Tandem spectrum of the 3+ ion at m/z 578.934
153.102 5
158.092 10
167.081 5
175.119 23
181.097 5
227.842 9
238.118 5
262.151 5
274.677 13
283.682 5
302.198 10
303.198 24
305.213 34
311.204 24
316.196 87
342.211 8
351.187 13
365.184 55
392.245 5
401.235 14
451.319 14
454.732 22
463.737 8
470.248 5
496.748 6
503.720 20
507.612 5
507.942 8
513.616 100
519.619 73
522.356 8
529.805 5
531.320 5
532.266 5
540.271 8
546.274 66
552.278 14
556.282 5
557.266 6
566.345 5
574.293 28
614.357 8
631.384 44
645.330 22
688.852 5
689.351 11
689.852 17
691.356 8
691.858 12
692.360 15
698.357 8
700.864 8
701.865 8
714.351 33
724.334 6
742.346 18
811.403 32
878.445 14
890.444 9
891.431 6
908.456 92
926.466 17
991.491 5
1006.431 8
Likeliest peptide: [TMTpro]-SRT[Phospho]PPS[Phospho]APSQSR
Reliability: 0.99
PTMs: a TMTpro tag on the N-terminus, phosphorylation on T3 and phosphorylation on S6 | Share of listed intensity explained: 53% | Bond coverage: 7 of 11 | Protein: Serine/arginine repetitive matrix protein 2 (SRRM2, Q9UQ35) | Protein positions: 2407-2418 | Residues whose order the peaks leave open: P4-S6, P8-Q10
Annotated peaks:
y9-H3PO4: 908.456
b3-H3PO4++: 316.196
p-H3PO4+++: 546.274
b3++: 365.184
b3-H3PO4: 631.384
tag ion: 305.213
y7-H3PO4: 714.351
y8-H3PO4: 811.403
y5: 574.293
y1: 175.119
y6: 645.330
y9-H3PO4++: 454.732
y9++: 503.720
b2++: 274.677
y1-NH3: 158.092
y9: 1006.431
y5-NH3: 557.266
b6-H3PO4++: 496.748
b1: 392.245
y5-H2O: 556.282
b7-H3PO4++: 532.266
b2-NH3: 531.320
y2: 262.151

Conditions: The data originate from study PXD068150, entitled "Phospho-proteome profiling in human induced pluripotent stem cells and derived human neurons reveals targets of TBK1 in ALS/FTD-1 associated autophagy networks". Organism of origin: Homo sapiens. Recorded for this sample: method: TMTpro 18-plex, Orbitrap HCD MS2. Digestion of the proteins employed trypsin. Fragmentation was carried out by HCD.